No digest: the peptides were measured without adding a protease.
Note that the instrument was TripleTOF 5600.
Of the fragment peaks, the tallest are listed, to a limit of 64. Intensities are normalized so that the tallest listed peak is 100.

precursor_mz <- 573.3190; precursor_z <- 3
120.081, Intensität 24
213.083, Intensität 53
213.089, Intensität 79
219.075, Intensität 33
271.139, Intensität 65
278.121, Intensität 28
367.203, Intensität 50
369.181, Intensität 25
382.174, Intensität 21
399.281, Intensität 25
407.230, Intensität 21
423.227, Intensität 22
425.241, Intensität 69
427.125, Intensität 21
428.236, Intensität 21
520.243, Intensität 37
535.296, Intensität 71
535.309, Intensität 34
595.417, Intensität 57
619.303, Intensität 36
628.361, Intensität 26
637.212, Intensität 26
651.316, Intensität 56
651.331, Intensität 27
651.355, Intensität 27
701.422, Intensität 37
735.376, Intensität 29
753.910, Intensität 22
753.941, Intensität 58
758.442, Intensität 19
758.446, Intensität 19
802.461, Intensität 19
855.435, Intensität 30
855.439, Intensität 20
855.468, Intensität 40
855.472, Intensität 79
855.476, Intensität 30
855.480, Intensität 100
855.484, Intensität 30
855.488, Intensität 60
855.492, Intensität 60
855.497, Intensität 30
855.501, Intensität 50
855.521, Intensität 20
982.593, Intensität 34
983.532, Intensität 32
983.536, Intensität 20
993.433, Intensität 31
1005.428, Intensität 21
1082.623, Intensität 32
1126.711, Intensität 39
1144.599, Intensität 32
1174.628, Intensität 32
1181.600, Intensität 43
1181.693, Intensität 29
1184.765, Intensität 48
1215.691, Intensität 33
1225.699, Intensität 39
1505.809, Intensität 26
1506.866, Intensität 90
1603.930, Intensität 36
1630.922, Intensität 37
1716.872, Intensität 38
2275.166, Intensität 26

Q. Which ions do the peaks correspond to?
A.
- y7²⁺, 428.236
- b5-NH3, 520.243
- y14³⁺, 535.309
- b6-NH3, 619.303
- y5, 701.422
- b7, 735.376
- y13²⁺, 753.910
- y6, 758.442
- y14²⁺, 802.461
- y7, 855.484
- y8, 983.536
- y9, 1082.623
- y10, 1181.693
- y13, 1506.866
- y14, 1603.930

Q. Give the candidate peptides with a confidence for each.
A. NPPDIVVQPGHIRLY 99%